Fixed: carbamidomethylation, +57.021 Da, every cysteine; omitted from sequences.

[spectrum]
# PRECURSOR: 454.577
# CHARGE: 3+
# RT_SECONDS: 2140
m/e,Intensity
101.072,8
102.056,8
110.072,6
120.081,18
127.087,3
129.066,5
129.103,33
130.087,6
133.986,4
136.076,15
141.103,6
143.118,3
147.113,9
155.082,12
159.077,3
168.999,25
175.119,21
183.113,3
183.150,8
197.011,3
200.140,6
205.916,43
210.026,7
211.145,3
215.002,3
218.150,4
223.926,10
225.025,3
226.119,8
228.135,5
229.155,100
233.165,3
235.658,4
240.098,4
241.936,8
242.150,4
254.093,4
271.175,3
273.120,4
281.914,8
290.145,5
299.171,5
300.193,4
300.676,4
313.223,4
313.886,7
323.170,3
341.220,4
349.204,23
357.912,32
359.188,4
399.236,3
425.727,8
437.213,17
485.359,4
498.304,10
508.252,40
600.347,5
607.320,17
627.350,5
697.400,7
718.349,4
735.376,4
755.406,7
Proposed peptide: AKAAGVT[Formyl]QVAFDR
Match confidence: medium
Also possible: [Formyl]-AKAAGVTQVAFDR [very low]
Too few site-determining ions to place the modification firmly.
Matched peaks, assuming the first: 175.119 -> y1, 290.145 -> y2, 437.213 -> y3, 508.252 -> y4, 607.320 -> y5, 735.376 -> y6, 200.140 -> b2, 271.175 -> b3, 399.236 -> b5, 498.304 -> b6, 627.350 -> b7, 755.406 -> b8, 273.120 -> y2-NH3, 718.349 -> y6-NH3, 359.188 -> y6-H2O²⁺, 183.113 -> b2-NH3, 127.087 -> b3-H2O²⁺, 228.135 -> int. AGV, 299.171 -> int. QVA, 101.072 -> imm Q, 120.081 -> imm F

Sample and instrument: Digestion was done with trypsin. The measurements used Q Exactive HF-X as the mass spectrometer and HCD for fragmentation.